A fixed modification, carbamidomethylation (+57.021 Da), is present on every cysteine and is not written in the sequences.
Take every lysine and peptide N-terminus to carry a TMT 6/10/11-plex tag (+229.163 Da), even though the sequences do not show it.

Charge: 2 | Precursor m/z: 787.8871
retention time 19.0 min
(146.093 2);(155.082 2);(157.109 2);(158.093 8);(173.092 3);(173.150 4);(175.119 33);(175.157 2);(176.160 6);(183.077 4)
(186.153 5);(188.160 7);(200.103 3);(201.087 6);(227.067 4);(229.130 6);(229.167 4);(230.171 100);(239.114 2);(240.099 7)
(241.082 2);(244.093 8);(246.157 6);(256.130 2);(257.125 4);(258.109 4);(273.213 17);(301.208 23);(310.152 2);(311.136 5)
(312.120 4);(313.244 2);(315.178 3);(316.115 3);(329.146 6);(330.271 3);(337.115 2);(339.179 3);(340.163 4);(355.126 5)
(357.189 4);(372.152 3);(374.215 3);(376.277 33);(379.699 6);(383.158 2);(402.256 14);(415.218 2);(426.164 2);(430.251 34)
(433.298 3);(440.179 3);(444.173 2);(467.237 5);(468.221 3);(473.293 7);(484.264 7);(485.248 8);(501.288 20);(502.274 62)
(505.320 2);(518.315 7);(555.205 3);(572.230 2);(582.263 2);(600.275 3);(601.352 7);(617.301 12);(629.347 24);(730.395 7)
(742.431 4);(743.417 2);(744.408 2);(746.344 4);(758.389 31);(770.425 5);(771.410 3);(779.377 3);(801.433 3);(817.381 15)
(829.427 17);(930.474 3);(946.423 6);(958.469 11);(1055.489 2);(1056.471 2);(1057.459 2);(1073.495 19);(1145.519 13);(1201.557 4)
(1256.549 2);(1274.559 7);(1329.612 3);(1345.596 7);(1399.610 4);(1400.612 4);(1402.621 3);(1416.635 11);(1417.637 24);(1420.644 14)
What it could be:
  AEAQEAEDQQAR [99%]
PTMs: only the fixed ones
Theoretical neutral mass: 1573.7535 Da
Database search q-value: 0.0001
Protein: ProSAAS (Pcsk1n, Q9QXV0)
Residues the ladder does not order: none
Assigned peaks:
  157.109 y1-H2O
  158.093 y1-NH3
  173.092 int EA-CO
  175.119 y1
  183.077 int EA-H2O
  200.103 int AQ
  201.087 int EA
  229.130 y2-NH3
  230.171 cleaved tag
  240.099 int QE-H2O
  244.093 int DQ
  246.157 y2
  257.125 int QQ
  258.109 int QE
  273.213 a1
  301.208 b1
  311.136 int EAQ-H2O
  316.115 int AED
  329.146 int EAQ
  357.189 y3-NH3
  372.152 int DQQ
  374.215 y3
  402.256 a2
  430.251 b2
  444.173 int AEDQ
  473.293 a3
  484.264 y4-H2O
  485.248 y4-NH3
  501.288 b3
  502.274 y4
  600.275 y5-NH3
  601.352 a4
  617.301 y5
  629.347 b4
  730.395 a5
  746.344 y6
  758.389 b5
  779.377 precursor-NH3++
  801.433 a6
  817.381 y7
  829.427 b6
  930.474 a7
  946.423 y8
  958.469 b7
  1055.489 b8-H2O
  1056.471 b8-NH3
  1057.459 y9-NH3
  1073.495 b8
  1145.519 y10
  1201.557 b9
  1256.549 y11-H2O
  1274.559 y11
  1329.612 b10

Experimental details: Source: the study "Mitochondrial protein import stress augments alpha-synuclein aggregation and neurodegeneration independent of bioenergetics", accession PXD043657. Species sampled: Mus musculus. Recorded for this sample: material: spinal cord, Triton X-100 insoluble fraction; extract: 0.5% Triton X-100 insoluble fraction. Peptides were produced with trypsin as the protease. Spectra were acquired on Orbitrap Fusion Lumos.